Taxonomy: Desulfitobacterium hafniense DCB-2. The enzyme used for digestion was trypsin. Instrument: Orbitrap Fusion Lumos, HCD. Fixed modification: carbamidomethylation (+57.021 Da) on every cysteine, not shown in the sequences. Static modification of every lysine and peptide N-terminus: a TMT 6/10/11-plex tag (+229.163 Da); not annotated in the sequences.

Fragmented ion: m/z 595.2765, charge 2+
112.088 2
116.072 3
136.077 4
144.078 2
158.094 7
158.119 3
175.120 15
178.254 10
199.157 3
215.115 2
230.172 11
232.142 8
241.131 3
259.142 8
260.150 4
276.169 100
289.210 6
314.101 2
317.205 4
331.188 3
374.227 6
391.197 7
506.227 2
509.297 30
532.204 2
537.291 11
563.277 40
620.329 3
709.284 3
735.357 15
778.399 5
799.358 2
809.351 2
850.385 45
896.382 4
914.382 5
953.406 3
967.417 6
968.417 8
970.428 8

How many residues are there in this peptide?
8 residues long.

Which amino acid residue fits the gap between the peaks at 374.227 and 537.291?
Observed 163.064, residue mass 163.063, matched to tyrosine (Y).

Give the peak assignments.
175.120 = y1 | 276.169 = y2 | 391.197 = y3 | 506.227 = y4 | 317.205 = b1 | 374.227 = b2 | 537.291 = b3 | 799.358 = b5 | 914.382 = b6 | 158.094 = y1-NH3 | 259.142 = y2-NH3 | 809.351 = y7-CH4SO | 620.329 = b4-CH4SO | 735.357 = b5-CH4SO | 850.385 = b6-CH4SO | 896.382 = b6-H2O | 289.210 = a1 | 509.297 = a3 | 563.277 = precursor-CH4SO++ | 112.088 = immonium R-NH3 | 136.077 = immonium Y | 230.172 = cleaved tag

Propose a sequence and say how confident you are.
SGYM[Oxidation]DDTR
Conf.: 99%